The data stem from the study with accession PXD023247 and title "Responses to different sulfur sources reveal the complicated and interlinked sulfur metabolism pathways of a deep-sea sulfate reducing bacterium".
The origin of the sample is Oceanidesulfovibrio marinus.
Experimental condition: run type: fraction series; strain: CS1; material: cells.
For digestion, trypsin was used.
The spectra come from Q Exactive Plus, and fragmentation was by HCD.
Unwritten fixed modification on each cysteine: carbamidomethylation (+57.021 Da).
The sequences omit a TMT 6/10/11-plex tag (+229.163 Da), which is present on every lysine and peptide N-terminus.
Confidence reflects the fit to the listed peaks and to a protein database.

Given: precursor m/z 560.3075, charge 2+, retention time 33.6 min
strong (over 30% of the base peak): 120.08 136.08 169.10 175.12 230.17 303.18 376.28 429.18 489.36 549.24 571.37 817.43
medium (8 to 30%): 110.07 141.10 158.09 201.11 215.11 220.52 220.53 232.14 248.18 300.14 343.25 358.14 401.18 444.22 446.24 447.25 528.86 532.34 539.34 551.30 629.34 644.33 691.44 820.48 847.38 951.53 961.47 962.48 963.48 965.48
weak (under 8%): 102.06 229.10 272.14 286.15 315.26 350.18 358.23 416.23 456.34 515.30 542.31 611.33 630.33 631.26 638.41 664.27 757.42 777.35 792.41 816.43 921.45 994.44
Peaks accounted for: 303.18 y3; 230.17 cleaved tag; 817.43 b5; 175.12 y1; 571.37 b3; 549.24 y5; 232.14 y2; 158.09 y1-NH3; 343.25 b1; 215.11 y2-NH3; 551.30 prec-H2O^2; 456.34 b2; 777.35 y7; 315.26 a1; 286.15 y3-NH3; 664.27 y6
Rank 1: LLDMDAGR
Certainty: 0.99
PTMs: only the fixed ones
Chemical formula: C44[13C]4H83N12[15N]O15S
Theoretical neutral mass: 1118.5957 Da
Precursor error: +4.3 ppm
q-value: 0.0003
Residues the ladder does not order: M4-D5